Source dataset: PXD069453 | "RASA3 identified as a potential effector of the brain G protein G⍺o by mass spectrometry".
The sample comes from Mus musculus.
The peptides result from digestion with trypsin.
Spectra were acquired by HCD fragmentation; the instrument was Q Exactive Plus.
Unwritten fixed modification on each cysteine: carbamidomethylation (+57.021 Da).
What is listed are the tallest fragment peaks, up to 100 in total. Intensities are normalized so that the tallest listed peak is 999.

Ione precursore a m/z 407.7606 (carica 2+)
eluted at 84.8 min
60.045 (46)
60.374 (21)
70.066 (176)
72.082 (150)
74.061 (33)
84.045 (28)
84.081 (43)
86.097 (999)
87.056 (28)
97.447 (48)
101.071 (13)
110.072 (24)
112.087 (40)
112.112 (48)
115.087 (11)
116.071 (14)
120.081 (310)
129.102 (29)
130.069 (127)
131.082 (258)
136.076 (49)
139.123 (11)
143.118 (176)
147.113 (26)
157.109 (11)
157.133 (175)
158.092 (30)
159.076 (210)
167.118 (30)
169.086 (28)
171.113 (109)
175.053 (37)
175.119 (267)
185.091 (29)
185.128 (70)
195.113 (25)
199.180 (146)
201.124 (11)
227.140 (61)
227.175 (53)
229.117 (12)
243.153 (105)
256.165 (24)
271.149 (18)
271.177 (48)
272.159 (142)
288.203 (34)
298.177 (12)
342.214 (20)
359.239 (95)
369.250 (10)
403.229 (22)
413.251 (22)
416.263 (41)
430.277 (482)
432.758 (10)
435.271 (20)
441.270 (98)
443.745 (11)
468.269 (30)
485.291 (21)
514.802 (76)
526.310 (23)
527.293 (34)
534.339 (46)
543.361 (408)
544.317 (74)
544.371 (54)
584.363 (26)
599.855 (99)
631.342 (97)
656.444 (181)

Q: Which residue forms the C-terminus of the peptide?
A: Residue: arginine (R).

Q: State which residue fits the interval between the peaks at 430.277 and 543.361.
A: That is a gap of 113.084, so it matches leucine or isoleucine (L/I) (residue mass 113.084).

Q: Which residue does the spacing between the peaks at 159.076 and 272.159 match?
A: With a residue mass of 113.084, leucine or isoleucine (L/I) matches the gap of 113.083.

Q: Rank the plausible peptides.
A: SALLAAIR
Conf.: 0.99

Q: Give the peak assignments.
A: 175.119 [y1 +R], 288.203 [y2 +I], 359.239 [y3 +A], 430.277 [y4 +A], 543.361 [y5 +L], 656.444 [y6 +L], 159.076 [b2 +SA], 272.159 [b3 +L], 157.109 [y1-H2O], 158.092 [y1-NH3], 271.177 [y2-NH3], 342.214 [y3-NH3], 413.251 [y4-NH3], 60.045 [a1], 131.082 [a2], 157.133 [int AL-CO], 185.128 [int AL], 199.180 [int LL-CO], 227.175 [int LL], 256.165 [int LAA], 369.250 [int ALLA], 86.097 [imm L/I], 112.087 [imm R-NH3]

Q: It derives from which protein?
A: Protein cordon-bleu (Cobl, Q5NBX1), residues 1227 to 1234.

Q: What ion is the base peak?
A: The signal at m/z 86.097 corresponds to imm L/I, namely the immonium ion of leucine or isoleucine.